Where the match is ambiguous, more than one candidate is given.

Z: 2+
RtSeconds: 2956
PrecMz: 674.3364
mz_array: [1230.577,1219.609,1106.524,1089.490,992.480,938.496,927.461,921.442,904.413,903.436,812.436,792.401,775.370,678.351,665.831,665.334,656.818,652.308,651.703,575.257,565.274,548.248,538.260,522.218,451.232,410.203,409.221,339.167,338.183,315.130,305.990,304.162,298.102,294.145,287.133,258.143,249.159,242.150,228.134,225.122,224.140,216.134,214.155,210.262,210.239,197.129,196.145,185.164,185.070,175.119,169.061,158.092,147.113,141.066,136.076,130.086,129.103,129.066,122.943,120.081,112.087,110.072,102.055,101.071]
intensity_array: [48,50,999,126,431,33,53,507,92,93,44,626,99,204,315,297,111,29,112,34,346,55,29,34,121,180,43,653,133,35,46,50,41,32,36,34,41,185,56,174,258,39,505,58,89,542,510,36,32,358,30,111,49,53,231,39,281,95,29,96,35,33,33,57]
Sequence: QLNAENINFER
Probability correct: 0.99
Runners-up: none
Chemical formula: C57H90N18O20
Monoisotopic mass: 1346.6579 Da
Backbone bonds with an ion: 10 of 10
Organism: Clostridioides difficile
Precursor neutral mass: 1346.658 Da
Residues the ladder does not order: none
Fragment annotation: 101.071: a1, 102.055: E immonium, 112.087: R-NH3 immonium, 120.081: F immonium, 158.092: y1-NH3, 175.119: y1, 214.155: a2, 224.140: b2-H2O, 225.122: b2-NH3, 228.134: internal LN, 242.150: b2, 287.133: y2-NH3, 304.162: y2, 315.130: internal NAE, 338.183: b3-H2O, 339.167: b3-NH3, 409.221: b4-H2O, 410.203: b4-NH3, 451.232: y3, 538.260: b5-H2O, 548.248: y4-NH3, 565.274: y4, 652.308: b6-H2O, 665.334: prec-H2O²⁺, 665.831: prec-H2O²⁺ 13C, 678.351: y5, 775.370: y6-NH3, 792.401: y6, 903.436: y7-H2O, 904.413: y7-NH3, 921.442: y7, 992.480: y8, 1089.490: y9-NH3, 1106.524: y9, 1219.609: y10

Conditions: The material is from Clostridioides difficile 630. The sample: strain: 630; material: spores; extract: total spore proteins, urea 8 M. Protein digestion was performed with trypsin. Mass spectrometer: Q Exactive HF. Fragmentation method: HCD.